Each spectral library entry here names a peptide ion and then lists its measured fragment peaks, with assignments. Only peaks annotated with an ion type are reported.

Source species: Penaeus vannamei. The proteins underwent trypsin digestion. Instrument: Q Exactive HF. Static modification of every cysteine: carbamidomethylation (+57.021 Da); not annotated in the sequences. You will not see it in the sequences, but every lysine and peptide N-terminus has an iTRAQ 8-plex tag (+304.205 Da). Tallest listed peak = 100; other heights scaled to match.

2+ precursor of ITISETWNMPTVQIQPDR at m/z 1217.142
158.092 [6%] (y1-NH3)
175.119 [57%] (y1)
305.210 [31%] (whole tag)
370.169 [7%] (y3-NH3)
387.198 [22%] (y3)
390.299 [24%] (a1)
418.294 [100%] (b1)
497.250 [6%] (y4-H2O)
501.331 [32%] (b2-H2O)
515.254 [10%] (y4)
519.341 [34%] (b2)
614.412 [14%] (b3-H2O)
667.374 [7%] (int PTVQIQ)
701.445 [6%] (b4-H2O)
756.392 [14%] (y6)
830.489 [7%] (b5-H2O)
848.502 [14%] (b5)
855.463 [9%] (y7)
931.520 [9%] (b6-H2O)
949.545 [12%] (b6)
1053.573 [36%] (y9)
1184.604 [15%] (y10)
1249.661 [9%] (b8)
1298.646 [8%] (y11)
1484.731 [10%] (y12)
1485.728 [11%] (y12 13C)
1585.764 [12%] (y13)
1801.853 [14%] (y15)
1802.845 [21%] (y15 13C)
1914.937 [6%] (y16)
2015.959 [17%] (y17)
How sure: almost certain

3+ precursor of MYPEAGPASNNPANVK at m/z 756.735
283.140 [18%] (int NPA)
305.210 [50%] (whole tag)
416.763 [23%] (y5(2+))
436.251 [55%] (b1)
451.316 [100%] (y1)
550.385 [26%] (y2)
571.322 [16%] (a2)
599.314 [78%] (b2)
664.429 [42%] (y3)
735.469 [18%] (y4)
825.412 [28%] (b4)
832.520 [60%] (y5)
896.449 [28%] (b5)
935.464 [10%] (b6-H2O)
953.470 [51%] (b6)
1121.562 [13%] (b8)
How sure: almost certain

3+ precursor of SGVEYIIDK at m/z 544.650
102.055 [7%] (imm(E))
129.102 [3%] (int GV-CO)
136.076 [88%] (imm(Y))
157.097 [3%] (int GV)
201.123 [2%] (int VE-CO)
229.118 [5%] (int VE)
249.159 [6%] (int YI-CO)
265.116 [3%] (int EY-CO)
274.667 [2%] (y2-H2O(2+))
277.153 [2%] (int YI)
293.111 [2%] (int EY)
392.240 [5%] (b1)
449.259 [16%] (b2)
451.312 [44%] (y1)
520.333 [6%] (a3)
548.329 [28%] (b3)
566.338 [57%] (y2)
649.374 [6%] (a4)
661.415 [1%] (y3-H2O)
677.371 [100%] (b4)
679.424 [41%] (y3)
792.505 [5%] (y4)
812.440 [13%] (a5)
822.421 [2%] (b5-H2O)
840.435 [64%] (b5)
953.517 [14%] (b6)
How sure: almost certain

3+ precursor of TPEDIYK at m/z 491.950
136.075 [79%] (imm(Y))
305.209 [32%] (whole tag)
307.693 [12%] (y2(2+))
342.128 [38%] (int PED)
406.257 [49%] (b1)
451.314 [100%] (y1)
614.378 [52%] (y2)
632.351 [8%] (b3)
729.368 [7%] (b4-H2O)
747.380 [63%] (b4)
860.464 [9%] (b5)
How sure: highly likely